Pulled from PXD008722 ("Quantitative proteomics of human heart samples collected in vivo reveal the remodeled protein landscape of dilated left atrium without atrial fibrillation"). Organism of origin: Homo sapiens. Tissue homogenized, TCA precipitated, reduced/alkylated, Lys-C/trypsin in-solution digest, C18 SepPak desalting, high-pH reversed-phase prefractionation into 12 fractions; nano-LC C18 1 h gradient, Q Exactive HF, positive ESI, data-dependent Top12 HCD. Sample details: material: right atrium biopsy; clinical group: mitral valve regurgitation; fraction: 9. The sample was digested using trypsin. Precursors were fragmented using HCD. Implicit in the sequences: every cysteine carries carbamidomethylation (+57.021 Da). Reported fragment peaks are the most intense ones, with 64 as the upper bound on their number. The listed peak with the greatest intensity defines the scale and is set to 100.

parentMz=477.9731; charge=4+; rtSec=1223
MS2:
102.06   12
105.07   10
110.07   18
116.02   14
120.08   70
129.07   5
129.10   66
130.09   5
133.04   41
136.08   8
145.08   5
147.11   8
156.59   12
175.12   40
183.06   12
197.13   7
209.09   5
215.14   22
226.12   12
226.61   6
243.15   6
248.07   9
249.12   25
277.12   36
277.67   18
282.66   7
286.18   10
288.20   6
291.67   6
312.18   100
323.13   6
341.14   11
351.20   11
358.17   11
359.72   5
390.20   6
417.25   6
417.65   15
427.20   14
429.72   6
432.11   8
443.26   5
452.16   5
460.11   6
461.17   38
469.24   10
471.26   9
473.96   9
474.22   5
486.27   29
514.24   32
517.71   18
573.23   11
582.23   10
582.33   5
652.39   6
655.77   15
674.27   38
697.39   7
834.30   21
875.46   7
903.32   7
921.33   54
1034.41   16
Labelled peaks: y1 175.12; y2 312.18; y2^2 156.59; y3 427.20; y4 514.24; y5 674.27; y6 834.30; y6^2 417.65; y7 921.33; y7^2 461.17; y8 1034.41; y8^2 517.71; y9^2 582.23; y10^2 655.77; b3 358.17; b4 486.27; b7 875.46; y7-H2O 903.32; y7-H2O^2 452.16; y9-H2O^2 573.23; b2-H2O 226.12; b3-NH3 341.14; b4-NH3 469.24; b5-NH3 582.33; b5-NH3^2 291.67; b7-NH3^2 429.72; int(NK) 243.15; int(SC) 248.07; int(FE-CO) 249.12; int(FE) 277.12; int(IFE) 390.20; int(DNKI) 471.26; E immonium 102.06; H immonium 110.07; F immonium 120.08; C(cam) immonium 133.04
Likeliest peptide: KDNKIFEISCCSDHR
Probability correct: 99%
Other possibilities: -
PTMs: only the fixed ones
Calculated monoisotopic mass: 1907.8618 Da
Precursor mass error: +0.8 ppm
Cleavages seen: 12 of 14
Protein match: Sialate O-acetylesterase (SIAE, Q9HAT2)
Taxon: Homo sapiens
Neutral mass: 1907.863 Da
Residues the ladder does not order: K1-N3